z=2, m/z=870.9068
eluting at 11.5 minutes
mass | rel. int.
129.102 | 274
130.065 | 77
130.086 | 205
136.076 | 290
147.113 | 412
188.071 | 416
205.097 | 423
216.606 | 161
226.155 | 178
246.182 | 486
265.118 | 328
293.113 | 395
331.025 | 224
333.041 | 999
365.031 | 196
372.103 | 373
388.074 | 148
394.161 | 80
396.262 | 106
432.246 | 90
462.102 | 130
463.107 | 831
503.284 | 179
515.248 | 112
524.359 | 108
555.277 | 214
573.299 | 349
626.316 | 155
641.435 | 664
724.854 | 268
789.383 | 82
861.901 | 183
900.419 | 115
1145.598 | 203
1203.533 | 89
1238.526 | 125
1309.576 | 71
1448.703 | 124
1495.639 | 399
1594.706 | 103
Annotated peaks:
m/z 147.113: y1 +K
m/z 246.182: y2 +V
m/z 432.246: y4 +GE
m/z 503.284: y5 +A
m/z 1145.598: y11
m/z 573.299: y11^2
m/z 1448.703: y14 +TSD
m/z 724.854: y14^2
m/z 789.383: y15^2 +E
m/z 293.113: b2 +YE
m/z 394.161: b3 +T
m/z 1238.526: b11
m/z 1309.576: b12 +A
m/z 1495.639: b14 +GE
m/z 1594.706: b15 +V
m/z 129.102: y1-H2O
m/z 130.086: y1-NH3
m/z 265.118: a2
m/z 861.901: precursor-H2O^2
m/z 136.076: Y immonium
Top hit: YETSDGTARQEAGEVK, high
Formula: C71H113N21O30
Precursor error: +1.6 ppm
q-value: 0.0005
Species: Hermetia illucens
Observed mass: 1739.799 Da
Order taken from the database: S4-D5, G6-E11, G13-E14

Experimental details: Sample from Hermetia illucens. Conditions of this sample: material: whole larvae; time: fifth-instar larvae, 24 h after challenge; treatment: untreated control; extract: 8 M urea lysate, ultrafiltration filtrate (peptides). Note that the peptides were measured with no protease digestion. Instrument: Q Exactive HF-X, HCD.